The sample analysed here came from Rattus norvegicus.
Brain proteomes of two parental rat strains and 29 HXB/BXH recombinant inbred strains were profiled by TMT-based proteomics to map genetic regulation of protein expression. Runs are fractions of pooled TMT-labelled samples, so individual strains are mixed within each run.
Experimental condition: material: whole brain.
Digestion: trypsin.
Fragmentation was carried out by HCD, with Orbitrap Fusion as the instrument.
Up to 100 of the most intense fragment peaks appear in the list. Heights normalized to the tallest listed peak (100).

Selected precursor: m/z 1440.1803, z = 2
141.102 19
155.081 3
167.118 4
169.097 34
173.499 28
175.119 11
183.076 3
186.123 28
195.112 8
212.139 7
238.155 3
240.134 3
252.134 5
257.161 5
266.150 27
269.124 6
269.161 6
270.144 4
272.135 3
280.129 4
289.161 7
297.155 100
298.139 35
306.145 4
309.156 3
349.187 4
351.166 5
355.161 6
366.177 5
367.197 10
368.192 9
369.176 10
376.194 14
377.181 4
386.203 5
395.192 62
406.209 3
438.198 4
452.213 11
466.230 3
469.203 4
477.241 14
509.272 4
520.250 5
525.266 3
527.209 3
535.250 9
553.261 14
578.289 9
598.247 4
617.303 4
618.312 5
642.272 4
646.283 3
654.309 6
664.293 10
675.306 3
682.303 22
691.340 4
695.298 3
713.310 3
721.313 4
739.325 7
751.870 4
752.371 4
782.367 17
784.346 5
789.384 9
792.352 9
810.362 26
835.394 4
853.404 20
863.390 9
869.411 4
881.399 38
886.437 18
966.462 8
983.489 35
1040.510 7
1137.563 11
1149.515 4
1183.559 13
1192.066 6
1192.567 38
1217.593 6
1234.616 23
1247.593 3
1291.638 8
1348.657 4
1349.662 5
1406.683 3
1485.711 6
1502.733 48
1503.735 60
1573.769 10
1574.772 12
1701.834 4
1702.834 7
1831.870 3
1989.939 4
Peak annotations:
ion	m/z
y1 +R	175.119
y2 +N	289.161
y3 +S	376.194
y4 +T	477.241
y5 +T	578.289
y7 +PN	789.384
y8 +P	886.437
y9 +P	983.489
y10 +G	1040.510
y11 +P	1137.563
y12 +P	1234.616
y13 +G	1291.638
y14 +G	1348.657
y16 +PG	1502.733
y16(2+)	751.870
y17 +A	1573.769
y19 +GA	1701.834
y21(2+) +TE	966.462
y26(2+)	1192.066
b3 +[+42.0106]-SAP	298.139
b4 +A	369.176
b7 +QPP	691.340
y2-NH3	272.135
y6-NH3	675.306
y8-NH3	869.411
y12-NH3	1217.593
y16-NH3	1485.711
y26-NH3(2+)	1183.559
y27-NH3(2+)	1247.593
b2-H2O	183.076
b3-H2O	280.129
b4-H2O	351.166
a3	270.144
int APA	240.134
int GPP	252.134
int PPA	266.150
int PGGG	269.124
int PAQ	297.155
int PPN	309.156
int PPGP	349.187
int PAEG	355.161
int PGGGP	366.177
int APAQ	368.192
int PPAE	395.192
int PPPN	406.209
int PPAEG	452.213
int PPAEGT	553.261
y16(2+)+i	752.371
y14+i	1349.662
y16+i	1503.735
y17+i	1574.772
ID: [+42.0106]-SAPAQPPAEGTEGAAPGGGPPGPPPNTTSNR (99%)
Molecular formula: C121H187N37O45
Monoisotopic mass: 2878.3482 Da
Bonds covered: 21 of 30
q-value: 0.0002
Taxon: Rattus norvegicus
Neutral mass: 2878.346 Da
Residues the ladder does not order: S1-P3, A8-G10, T11-E12, G13-A14, P16-G17, P25-N26